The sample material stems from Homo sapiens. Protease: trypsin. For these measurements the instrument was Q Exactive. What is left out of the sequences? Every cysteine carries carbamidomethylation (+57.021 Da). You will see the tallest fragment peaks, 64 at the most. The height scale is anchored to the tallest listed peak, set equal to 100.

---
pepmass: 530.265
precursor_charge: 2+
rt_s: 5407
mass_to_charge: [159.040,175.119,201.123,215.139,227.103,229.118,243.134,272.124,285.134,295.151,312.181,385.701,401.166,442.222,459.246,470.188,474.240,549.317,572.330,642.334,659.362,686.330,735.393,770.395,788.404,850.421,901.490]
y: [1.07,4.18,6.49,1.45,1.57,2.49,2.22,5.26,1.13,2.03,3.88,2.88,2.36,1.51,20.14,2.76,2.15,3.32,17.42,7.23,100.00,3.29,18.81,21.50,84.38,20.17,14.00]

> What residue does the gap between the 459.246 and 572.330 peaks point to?
The step is 113.084; leucine or isoleucine (L/I) has residue mass 113.084 and matches it.

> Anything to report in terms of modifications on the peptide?
Yes - carbamylation on the N-terminus.

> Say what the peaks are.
{"b1": 159.040, "y1": 175.119, "internal SL": 201.123, "internal LE-CO": 215.139, "internal LE": 243.134, "b2": 272.124, "internal FH": 285.134, "y2-NH3": 295.151, "y2": 312.181, "y6-H2O²⁺": 385.701, "b3": 401.166, "y3-NH3": 442.222, "y3": 459.246, "b4-H2O": 470.188, "y4": 572.330, "y5-NH3": 642.334, "y5": 659.362, "y6-H2O": 770.395, "y6": 788.404, "y7": 901.490}

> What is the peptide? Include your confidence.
{"[+43.0058]-DLESLFHR": "90%"}

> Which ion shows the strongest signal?
m/z 659.362 represents y5, namely the last 5 residues (SLFHR), charge 1+.